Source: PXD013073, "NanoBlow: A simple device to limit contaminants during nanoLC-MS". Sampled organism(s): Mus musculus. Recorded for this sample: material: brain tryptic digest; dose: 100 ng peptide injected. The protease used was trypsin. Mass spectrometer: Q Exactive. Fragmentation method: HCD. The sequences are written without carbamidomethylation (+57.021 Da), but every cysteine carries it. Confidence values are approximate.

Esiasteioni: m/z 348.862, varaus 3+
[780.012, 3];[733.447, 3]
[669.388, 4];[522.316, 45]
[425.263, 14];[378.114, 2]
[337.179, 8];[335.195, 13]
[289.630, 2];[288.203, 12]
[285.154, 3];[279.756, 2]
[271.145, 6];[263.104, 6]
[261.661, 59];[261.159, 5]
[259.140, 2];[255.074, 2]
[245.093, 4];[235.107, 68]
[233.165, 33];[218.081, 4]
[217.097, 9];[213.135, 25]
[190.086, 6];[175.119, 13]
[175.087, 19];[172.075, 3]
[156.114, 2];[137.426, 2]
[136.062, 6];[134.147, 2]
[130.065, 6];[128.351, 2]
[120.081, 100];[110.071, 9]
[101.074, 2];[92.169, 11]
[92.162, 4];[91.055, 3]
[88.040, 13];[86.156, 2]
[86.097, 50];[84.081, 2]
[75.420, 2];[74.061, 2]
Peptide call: DFLFPHLR
How sure: 0.99
Modifications: none; Elemental formula: C51H73N13O11; Calculated monoisotopic mass: 1043.5553 Da; Explained intensity: 79%; Protein: Rab3 GTPase-activating protein non-catalytic subunit (Rab3gap2, Q8BMG7); Residues: 19-26; Species: Mus musculus; Precursor neutral mass: 1043.564 Da; Residues the ladder does not order: D1-F2
Annotated peaks:
175.119 → y1 +R
288.203 → y2 +L
425.263 → y3 +H
213.135 → y3++
522.316 → y4 +P
261.661 → y4++
669.388 → y5 +F
335.195 → y5++
263.104 → b2 +DF
245.093 → b2-H2O
88.040 → a1
235.107 → a2
233.165 → internal-FL-CO
261.159 → internal-FL
86.097 → immonium L/I
110.071 → immonium H
120.081 → immonium F